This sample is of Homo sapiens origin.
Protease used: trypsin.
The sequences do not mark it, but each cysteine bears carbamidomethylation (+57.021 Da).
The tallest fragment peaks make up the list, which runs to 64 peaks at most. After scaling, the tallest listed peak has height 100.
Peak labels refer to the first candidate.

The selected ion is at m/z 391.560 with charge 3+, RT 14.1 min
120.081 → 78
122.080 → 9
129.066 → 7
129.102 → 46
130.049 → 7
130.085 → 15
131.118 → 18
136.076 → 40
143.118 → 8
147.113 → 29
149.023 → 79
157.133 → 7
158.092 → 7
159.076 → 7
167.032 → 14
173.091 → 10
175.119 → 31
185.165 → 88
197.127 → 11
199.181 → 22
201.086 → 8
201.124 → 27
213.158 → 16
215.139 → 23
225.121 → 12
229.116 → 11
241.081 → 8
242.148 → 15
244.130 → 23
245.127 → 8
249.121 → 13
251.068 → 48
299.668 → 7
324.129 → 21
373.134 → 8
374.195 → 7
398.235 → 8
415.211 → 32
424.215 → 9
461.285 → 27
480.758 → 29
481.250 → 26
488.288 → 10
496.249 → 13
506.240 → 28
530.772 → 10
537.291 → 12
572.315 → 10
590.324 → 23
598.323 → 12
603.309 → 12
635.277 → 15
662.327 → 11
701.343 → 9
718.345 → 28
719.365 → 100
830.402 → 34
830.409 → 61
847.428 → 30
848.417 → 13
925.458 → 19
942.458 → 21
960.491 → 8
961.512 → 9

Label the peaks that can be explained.
147.113 = y1 +K; 461.285 = y4 +GTR; 590.324 = y5 +E; 719.365 = y6 +E; 847.428 = y7 +Q; 424.215 = y7^2; 480.758 = y8^2 +L; 537.291 = y9^2 +L; 213.158 = b2 +VL; 129.102 = y1-H2O; 130.085 = y1-NH3; 572.315 = y5-H2O; 830.402 = y7-NH3; 415.211 = y7-H2O^2; 185.165 = a2

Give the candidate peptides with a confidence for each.
VLLQEEGTRK
Confidence in the match: very strong

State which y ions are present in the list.
y1, y4, y5, y6, y7, y8 and y9.